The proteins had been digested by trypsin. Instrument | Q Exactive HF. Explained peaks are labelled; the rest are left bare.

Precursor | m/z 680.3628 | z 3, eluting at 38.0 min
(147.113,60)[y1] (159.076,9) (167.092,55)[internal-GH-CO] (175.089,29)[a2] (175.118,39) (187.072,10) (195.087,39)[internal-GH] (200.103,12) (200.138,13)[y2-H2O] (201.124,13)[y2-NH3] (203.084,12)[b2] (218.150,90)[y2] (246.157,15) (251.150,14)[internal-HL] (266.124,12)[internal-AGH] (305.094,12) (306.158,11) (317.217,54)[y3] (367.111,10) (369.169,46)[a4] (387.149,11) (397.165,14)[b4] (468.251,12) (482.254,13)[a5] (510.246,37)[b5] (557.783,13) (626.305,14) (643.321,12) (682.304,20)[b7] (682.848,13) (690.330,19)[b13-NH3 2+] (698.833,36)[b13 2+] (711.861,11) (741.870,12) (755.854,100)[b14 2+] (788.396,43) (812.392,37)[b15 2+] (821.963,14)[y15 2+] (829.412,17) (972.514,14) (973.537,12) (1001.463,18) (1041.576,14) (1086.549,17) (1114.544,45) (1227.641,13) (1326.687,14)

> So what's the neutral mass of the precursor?
Take the m/z, subtract 1.00728, multiply what remains by 3, and you get 2038.067 Da.

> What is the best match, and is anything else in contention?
{"MAGHLGDERVTTQNLVVAK": "99%"}

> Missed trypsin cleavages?
missed=1; after R9.

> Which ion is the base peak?
That's b14 2+ at m/z 755.854, in other words the first 14 residues (MAGHLGDERVTTQN), charge 2+.

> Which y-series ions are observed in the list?
y1, y2, y3 and y15.

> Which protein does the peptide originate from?
Large ribosomal subunit protein uL3 (rplC, N0B3W3, Hyphomicrobium denitrificans), residues 162 to 180.